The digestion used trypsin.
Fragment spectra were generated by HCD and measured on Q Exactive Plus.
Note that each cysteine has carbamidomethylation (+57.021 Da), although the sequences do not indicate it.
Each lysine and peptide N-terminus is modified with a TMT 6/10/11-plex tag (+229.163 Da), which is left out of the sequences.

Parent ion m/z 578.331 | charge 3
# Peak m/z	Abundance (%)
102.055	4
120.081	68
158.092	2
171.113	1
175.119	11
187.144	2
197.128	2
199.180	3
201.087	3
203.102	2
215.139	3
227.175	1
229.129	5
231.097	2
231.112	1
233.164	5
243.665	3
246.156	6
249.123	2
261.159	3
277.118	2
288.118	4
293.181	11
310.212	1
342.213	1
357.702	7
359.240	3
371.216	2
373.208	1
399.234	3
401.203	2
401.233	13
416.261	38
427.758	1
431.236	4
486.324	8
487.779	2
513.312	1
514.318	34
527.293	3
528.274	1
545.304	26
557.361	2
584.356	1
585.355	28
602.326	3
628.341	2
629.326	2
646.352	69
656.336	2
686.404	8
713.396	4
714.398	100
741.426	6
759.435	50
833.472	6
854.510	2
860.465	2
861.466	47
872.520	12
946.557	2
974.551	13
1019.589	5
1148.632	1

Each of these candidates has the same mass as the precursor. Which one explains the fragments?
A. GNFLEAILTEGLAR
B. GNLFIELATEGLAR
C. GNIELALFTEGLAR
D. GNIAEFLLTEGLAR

GNIAEFLLTEGLAR, option D.

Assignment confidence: 99%
Fragment assignments: 102.055 [immonium E], 120.081 [immonium F], 158.092 [y1-NH3], 171.113 [int. GL], 175.119 [y1], 187.144 [int. LT-CO], 197.128 [int. LT-H2O], 199.180 [int. LL-CO], 201.087 [int. AE], 203.102 [int. TE-CO], 215.139 [int. LT], 227.175 [int. LL], 229.129 [y2-NH3], 231.097 [int. TE], 233.164 [int. FL-CO], 246.156 [y2], 249.123 [int. EF-CO], 261.159 [int. FL], 277.118 [int. EF], 288.118 [int. TEG], 342.213 [y3-NH3], 359.240 [y3], 371.216 [y7-H2O²⁺], 399.234 [y4-NH3], 401.203 [int. LTEG], 401.233 [b2], 416.261 [y4], 427.758 [y8-H2O²⁺], 486.324 [a3], 514.318 [b3], 527.293 [y5-H2O], 528.274 [y5-NH3], 545.304 [y5], 557.361 [a4], 585.355 [b4], 628.341 [y6-H2O], 629.326 [y6-NH3], 646.352 [y6], 686.404 [a5], 714.398 [b5], 741.426 [y7-H2O], 759.435 [y7], 833.472 [a6], 854.510 [y8-H2O], 861.466 [b6], 872.520 [y8], 946.557 [a7], 974.551 [b7], 1019.589 [y9], 1148.632 [y10]